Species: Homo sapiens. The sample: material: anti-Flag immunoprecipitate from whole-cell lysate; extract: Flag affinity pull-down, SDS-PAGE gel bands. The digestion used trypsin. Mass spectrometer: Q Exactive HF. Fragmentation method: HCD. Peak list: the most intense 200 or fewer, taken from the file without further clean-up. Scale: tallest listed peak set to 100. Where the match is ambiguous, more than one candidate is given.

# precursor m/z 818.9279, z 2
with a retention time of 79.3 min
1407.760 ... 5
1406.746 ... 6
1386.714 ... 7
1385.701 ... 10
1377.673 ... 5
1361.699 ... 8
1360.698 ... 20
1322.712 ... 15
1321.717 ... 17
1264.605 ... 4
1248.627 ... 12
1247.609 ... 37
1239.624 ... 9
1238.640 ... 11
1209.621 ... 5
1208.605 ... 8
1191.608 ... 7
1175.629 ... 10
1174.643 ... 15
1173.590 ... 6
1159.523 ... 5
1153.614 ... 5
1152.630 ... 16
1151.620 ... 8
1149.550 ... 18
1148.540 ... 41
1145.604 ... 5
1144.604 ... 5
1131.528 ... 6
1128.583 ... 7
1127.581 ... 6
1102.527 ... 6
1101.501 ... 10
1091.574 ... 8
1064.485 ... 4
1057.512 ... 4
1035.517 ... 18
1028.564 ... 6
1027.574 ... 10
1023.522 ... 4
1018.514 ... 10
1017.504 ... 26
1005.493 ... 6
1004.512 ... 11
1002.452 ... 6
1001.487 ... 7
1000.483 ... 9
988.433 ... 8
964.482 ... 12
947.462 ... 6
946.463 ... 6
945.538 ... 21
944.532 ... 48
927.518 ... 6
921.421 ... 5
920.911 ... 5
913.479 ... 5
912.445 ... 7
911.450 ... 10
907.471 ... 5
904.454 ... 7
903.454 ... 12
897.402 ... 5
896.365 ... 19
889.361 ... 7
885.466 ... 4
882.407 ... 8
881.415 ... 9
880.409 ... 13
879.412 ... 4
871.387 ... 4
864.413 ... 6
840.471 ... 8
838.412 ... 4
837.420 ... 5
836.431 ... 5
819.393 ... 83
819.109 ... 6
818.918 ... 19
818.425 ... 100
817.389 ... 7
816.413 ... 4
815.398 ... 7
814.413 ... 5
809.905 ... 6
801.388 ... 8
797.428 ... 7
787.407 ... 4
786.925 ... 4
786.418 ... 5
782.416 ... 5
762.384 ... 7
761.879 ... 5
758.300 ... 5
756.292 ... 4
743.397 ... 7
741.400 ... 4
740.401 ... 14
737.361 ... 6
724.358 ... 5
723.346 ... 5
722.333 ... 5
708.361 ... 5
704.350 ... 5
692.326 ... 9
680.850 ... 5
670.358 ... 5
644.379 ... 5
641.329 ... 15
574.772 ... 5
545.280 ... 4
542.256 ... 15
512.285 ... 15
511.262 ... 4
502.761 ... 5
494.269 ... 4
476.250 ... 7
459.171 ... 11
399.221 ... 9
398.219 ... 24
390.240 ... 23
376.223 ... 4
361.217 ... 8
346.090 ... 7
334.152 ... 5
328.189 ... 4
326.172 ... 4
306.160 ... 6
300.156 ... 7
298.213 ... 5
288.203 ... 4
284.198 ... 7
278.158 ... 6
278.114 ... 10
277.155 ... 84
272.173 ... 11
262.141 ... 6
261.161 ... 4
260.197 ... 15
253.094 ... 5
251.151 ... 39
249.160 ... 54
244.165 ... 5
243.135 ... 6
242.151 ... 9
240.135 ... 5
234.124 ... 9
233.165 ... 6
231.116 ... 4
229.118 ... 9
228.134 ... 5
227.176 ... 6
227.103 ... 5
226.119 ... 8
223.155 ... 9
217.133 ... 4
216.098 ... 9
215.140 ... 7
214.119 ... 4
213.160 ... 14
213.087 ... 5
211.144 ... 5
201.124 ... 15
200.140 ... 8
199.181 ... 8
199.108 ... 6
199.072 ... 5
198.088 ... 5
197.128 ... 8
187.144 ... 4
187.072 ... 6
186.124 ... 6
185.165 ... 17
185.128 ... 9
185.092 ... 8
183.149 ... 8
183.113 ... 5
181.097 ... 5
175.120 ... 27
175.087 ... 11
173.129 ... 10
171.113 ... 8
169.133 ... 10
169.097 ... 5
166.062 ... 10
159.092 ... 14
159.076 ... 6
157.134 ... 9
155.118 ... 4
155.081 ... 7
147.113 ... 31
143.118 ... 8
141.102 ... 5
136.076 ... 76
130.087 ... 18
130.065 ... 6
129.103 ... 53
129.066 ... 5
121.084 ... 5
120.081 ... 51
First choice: IYIVMNYVEHDLK, probability 99%
Modified residues: none
Elemental formula: C76H117N17O21S
Calculated monoisotopic mass: 1635.8331 Da
Error: +5.0 ppm
Explained intensity: 29%
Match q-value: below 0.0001
Neutral mass: 1635.841 Da
Order not shown by the fragments: H10-D11
Fragment matches:
ion	m/z
y1	147.113
y2	260.197
y4	512.285
y5	641.329
y6	740.401
y7	903.454
y8	1017.504
y9	1148.540
y9^2+	574.772
y10	1247.609
y11	1360.698
y11^2+	680.850
y12^2+	762.384
b2	277.155
b3	390.240
b11	1377.673
y1-H2O	129.103
y1-NH3	130.087
y4-H2O	494.269
y8-NH3	1000.483
y9-NH3	1131.528
b12-NH3^2+	737.361
a2	249.160
int YIV	376.223
imm Y	136.076
b2 iso1	278.158
y6 iso1	741.400
y7 iso1	904.454
y8-NH3 iso1	1001.487
y8 iso1	1018.514
y9 iso1	1149.550
y11 iso1	1361.699